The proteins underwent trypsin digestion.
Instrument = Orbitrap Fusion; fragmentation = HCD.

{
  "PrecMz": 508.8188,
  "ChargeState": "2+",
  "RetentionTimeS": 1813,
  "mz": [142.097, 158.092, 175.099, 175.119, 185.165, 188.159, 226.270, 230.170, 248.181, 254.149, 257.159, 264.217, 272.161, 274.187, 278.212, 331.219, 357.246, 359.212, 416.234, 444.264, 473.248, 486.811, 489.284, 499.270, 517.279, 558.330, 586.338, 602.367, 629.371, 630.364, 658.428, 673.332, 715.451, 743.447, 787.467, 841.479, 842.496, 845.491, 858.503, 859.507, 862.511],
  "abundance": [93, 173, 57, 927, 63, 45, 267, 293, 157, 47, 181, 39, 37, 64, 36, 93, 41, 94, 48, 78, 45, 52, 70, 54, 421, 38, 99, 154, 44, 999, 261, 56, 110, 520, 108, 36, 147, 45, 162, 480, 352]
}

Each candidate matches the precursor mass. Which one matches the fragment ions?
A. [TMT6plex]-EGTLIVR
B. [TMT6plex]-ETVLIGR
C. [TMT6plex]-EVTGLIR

Option A, [TMT6plex]-EGTLIVR.

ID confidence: 0.95
Annotation:
630.364: b4
175.119: y1
743.447: b5
517.279: b3
230.170: tag ion
658.428: y6
257.159: y2-NH3
158.092: y1-NH3
602.367: a4
715.451: a5
359.212: b1
331.219: a1
489.284: a3
274.187: y2
499.270: b3-H2O
416.234: b2
254.149: GTL-H2O internal
272.161: GTL internal